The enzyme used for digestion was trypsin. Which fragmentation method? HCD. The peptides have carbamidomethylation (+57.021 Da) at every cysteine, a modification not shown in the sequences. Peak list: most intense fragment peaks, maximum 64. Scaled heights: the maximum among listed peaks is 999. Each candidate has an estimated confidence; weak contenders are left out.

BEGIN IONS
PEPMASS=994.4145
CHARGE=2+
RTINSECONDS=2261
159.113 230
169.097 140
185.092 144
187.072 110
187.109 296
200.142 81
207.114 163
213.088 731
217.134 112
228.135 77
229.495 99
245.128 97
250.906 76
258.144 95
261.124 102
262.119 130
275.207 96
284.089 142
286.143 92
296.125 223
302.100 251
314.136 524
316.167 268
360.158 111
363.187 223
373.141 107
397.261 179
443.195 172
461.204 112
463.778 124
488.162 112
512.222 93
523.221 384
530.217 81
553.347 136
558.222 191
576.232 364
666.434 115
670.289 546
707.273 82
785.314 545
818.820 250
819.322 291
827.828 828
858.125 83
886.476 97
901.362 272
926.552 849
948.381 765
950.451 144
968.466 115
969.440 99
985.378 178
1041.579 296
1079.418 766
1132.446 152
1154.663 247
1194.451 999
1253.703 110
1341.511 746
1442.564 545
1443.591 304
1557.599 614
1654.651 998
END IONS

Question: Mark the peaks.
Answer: 363.187 (y3 +SEK); 523.221 (y4 +C); 670.289 (y5 +F); 785.314 (y6 +D); 948.381 (y7 +Y); 1079.418 (y8 +M); 1194.451 (y9 +D); 1341.511 (y10 +F); 1442.564 (y11 +T); 1557.599 (y12 +D); 1654.651 (y13 +P); 827.828 (y13++); 901.362 (y14++ +F); 187.109 (b2 +VS); 258.144 (y2-H2O); 818.820 (y13-H2O++); 819.322 (y13-NH3++); 169.097 (b2-H2O); 316.167 (b3-H2O); 159.113 (a2); 185.092 (PD-CO internal); 213.088 (PD internal); 217.134 (FP-CO internal); 245.128 (FP internal); 296.125 (PDT-H2O internal); 314.136 (PDT internal); 360.158 (FPD internal); 461.204 (FPDT internal); 576.232 (PDTFD internal); 707.273 (PDTFDM internal)

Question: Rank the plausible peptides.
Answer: VSFPDTFDMYDFCSEK (high, 99%)
Further peaks fit a co-eluting peptide: DGEADVFSYADDENDSVIDPYIGVHLK [z=3] - 302.100 (b3); 488.162 (b5); 553.347 (y5); 666.434 (y6); 926.552 (y8); 1041.579 (y9); 1154.663 (y10)